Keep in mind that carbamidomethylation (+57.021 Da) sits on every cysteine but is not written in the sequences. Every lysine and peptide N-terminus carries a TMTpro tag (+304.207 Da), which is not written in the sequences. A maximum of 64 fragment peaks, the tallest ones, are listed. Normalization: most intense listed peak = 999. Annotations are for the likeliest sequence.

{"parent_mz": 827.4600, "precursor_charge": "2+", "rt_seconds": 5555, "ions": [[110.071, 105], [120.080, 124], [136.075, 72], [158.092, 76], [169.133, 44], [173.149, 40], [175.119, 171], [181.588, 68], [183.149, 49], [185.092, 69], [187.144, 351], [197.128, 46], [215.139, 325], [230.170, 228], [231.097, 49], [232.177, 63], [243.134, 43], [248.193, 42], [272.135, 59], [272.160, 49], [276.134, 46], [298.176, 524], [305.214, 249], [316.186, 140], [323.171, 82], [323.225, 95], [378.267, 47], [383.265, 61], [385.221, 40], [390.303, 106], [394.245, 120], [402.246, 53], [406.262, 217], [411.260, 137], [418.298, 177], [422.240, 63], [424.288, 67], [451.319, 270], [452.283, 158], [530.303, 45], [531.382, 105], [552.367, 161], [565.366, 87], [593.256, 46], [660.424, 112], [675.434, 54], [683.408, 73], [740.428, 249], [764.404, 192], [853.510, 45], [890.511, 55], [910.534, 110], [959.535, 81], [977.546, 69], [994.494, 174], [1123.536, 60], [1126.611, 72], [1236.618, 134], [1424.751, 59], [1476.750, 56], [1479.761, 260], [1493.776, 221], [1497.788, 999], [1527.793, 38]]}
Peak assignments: y1 (175.119) | y3 (402.246) | y4 (530.303) | y6 (764.404) | y8 (994.494) | y9 (1123.536) | y10 (1236.618) | b1 (418.298) | b2 (531.382) | b3 (660.424) | b5 (890.511) | b6 (977.546) | y1-NH3 (158.092) | y2-NH3 (272.135) | y3-NH3 (385.221) | b6-H2O (959.535) | a1 (390.303) | imm F (120.080) | cleaved tag (305.214)
Shortlist:
#1 LLETESFQLNR (99%)
Precursor mass error: -0.2 ppm
Intensity explained: 25%
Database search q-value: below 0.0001
Protein: Acetyl-CoA carboxylase 1 (Acaca, Q5SWU9)
Position in protein: 596-606
Taxon: Mus musculus

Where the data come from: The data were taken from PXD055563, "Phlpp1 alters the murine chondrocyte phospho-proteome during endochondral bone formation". The sample analysed here came from Mus musculus. Experimental condition: material: chondrocytes; extract: total protein (unenriched); fraction: 06. Digestion protease: trypsin. Spectra from Orbitrap Fusion Lumos.